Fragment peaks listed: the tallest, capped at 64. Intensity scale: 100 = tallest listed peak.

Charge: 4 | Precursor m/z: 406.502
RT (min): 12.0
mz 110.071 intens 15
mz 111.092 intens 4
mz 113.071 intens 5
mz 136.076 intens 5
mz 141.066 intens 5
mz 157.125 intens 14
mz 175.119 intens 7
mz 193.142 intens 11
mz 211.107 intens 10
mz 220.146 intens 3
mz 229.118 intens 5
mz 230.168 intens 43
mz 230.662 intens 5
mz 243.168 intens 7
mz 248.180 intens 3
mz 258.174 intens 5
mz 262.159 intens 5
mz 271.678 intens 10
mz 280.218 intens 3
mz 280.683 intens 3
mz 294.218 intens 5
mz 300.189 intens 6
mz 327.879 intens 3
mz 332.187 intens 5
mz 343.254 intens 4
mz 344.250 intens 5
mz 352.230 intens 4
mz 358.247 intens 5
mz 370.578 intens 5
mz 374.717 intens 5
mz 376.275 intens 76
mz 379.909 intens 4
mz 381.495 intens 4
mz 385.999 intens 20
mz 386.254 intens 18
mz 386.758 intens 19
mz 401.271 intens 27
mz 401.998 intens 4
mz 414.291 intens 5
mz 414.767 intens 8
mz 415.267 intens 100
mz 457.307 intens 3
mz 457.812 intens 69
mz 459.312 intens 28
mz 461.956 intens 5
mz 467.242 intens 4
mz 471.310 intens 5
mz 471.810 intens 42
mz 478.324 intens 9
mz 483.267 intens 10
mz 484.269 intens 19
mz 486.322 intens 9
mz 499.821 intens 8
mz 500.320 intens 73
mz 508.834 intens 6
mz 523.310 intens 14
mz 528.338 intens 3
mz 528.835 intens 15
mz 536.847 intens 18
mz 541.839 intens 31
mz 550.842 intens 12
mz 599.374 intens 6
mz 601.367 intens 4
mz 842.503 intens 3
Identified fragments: 415.267 is b4^2+, 376.275 is y1, 500.320 is b6^2+, 230.168 is tag ion, 471.810 is b5^2+, 541.839 is b7-H2O^2+, 459.312 is y2-CH4SO, 386.758 is b3^2+, 523.310 is y2, 550.842 is b7^2+, 358.247 is b2^2+, 294.218 is b1^2+, 262.159 is y2^2+, 332.187 is y4-H2O^2+, 401.998 is p-H2O^4+
Possible peptides:
#1 [TMT6plex]-K[TMT6plex]QGGLGTM[Oxidation]K[TMT6plex], probability 0.99
Formula: C62[13C]12H130N15[15N]3O19S
Calculated mass: 1621.9794 Da
Matched intensity: 52%
Bond coverage: 8 of 8
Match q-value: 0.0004

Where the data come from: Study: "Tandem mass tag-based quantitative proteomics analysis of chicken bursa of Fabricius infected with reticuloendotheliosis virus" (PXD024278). Sample species: Gallus gallus. Conditions of this sample: strain: specific-pathogen-free chicken; material: bursa of Fabricius; fraction: 5. Digestion of the proteins employed trypsin. Acquisition: HCD on Q Exactive Plus.